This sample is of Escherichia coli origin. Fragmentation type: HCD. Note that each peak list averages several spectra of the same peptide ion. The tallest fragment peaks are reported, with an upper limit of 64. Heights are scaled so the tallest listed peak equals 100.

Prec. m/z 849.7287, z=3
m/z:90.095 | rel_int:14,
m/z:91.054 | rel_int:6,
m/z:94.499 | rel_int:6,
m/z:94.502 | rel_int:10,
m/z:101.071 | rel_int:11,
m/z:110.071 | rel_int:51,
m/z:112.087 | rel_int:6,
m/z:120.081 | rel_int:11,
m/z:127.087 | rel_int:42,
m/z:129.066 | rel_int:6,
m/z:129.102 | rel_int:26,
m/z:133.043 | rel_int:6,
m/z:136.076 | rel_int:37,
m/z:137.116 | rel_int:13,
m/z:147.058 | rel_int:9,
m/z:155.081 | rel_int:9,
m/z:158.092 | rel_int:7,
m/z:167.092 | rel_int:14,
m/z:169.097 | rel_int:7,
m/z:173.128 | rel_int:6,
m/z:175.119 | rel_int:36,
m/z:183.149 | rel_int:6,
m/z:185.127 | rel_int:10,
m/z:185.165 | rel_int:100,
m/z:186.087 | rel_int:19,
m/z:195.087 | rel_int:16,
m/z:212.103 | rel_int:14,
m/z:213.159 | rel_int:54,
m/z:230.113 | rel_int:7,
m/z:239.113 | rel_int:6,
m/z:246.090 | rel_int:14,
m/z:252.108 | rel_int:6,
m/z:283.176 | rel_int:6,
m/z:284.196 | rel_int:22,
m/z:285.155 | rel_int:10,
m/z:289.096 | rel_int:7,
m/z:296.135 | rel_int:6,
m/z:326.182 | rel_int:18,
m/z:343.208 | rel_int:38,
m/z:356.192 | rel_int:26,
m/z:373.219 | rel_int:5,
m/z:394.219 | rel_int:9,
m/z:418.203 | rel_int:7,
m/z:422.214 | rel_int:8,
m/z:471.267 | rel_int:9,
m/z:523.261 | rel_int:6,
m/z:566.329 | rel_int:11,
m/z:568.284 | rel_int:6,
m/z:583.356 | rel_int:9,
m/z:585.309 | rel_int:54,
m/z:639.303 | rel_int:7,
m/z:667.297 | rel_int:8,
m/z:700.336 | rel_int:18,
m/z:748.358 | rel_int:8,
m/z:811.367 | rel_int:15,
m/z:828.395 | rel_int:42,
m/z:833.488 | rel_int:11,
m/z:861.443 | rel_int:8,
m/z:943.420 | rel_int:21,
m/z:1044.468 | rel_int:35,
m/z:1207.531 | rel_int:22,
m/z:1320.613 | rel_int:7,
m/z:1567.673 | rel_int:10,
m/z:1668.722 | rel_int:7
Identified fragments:
y1 +R	175.119
y3 +PA	343.208
y4 +Q	471.267
y5 +N	585.309
y6 +D	700.336
y7 +Q	828.395
y8 +D	943.420
y9 +T	1044.468
y10 +Y	1207.531
y11 +L	1320.613
y13 +SC[+57.0215]	1567.673
y14 +T	1668.722
b2 +LV	213.159
b3 +A	284.196
y1-17	158.092
y3-17	326.182
y5-17	568.284
y7-17	811.367
b9-18	861.443
a2	185.165
int. GH-28	167.092
int. PA	169.097
int. GH	195.087
int. HT	239.113
int. AM[+43.0058]	246.090
int. GGIG	285.155
int. M[+43.0058]GG	289.096
int. GHT	296.135
immonium Q	101.071
immonium H	110.071
immonium R-17	112.087
immonium C(cam)	133.043
immonium Y	136.076
Best candidate: LVAM[+43.0058]GGIGHTSC[+57.0215]LYTDQDNQPAR
Conf.: 0.99
Molecular formula: C105H167N33O37S2 | Monoisotopic mass: 2546.1642 Da | Explained intensity: 68% | Protein match: Bifunctional aldehyde-alcohol dehydrogenase AdhE (adhE, P0A9Q7) | Order taken from the database: L1-V2, M4-H9, S11-C12, P21-A22